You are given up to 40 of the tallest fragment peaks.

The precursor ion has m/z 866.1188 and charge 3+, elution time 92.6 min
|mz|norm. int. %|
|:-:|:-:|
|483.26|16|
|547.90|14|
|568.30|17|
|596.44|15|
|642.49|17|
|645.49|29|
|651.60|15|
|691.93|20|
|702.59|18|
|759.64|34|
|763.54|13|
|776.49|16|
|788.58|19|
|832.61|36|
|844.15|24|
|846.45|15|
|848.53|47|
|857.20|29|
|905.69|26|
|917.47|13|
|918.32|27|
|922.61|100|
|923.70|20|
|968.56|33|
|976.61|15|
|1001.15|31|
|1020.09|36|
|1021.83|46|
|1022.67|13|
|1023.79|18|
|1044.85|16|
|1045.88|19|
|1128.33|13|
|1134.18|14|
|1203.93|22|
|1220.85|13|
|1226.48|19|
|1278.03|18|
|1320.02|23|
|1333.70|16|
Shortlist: {"VGNEYVTK[+43.0058]GQTVQQVYNSVGALAK": 0.35}
Observed mass: 2595.335 Da
Fragment assignments: 922.61 y9, 1021.83 y10, 1020.09 b18^2+, 759.64 y8, 645.49 y7 or b6-NH3, 905.69 y9-NH3, 1320.02 b12, 923.70 y9 iso1, 788.58 b14^2+, 1278.03 y12, 776.49 y21^3+, 976.61 b17^2+, 651.60 b12-H2O^2+, 763.54 b7, 1220.85 b11 or y22^2+, 1022.67 y10 iso1

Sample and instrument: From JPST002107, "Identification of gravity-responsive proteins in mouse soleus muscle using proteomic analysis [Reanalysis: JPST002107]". The sample comes from Mus musculus. Protease for the digest: trypsin. The spectra come from LTQ Orbitrap Elite, and fragmentation was by CID. The fragment scans are low resolution (about ±0.5 m/z).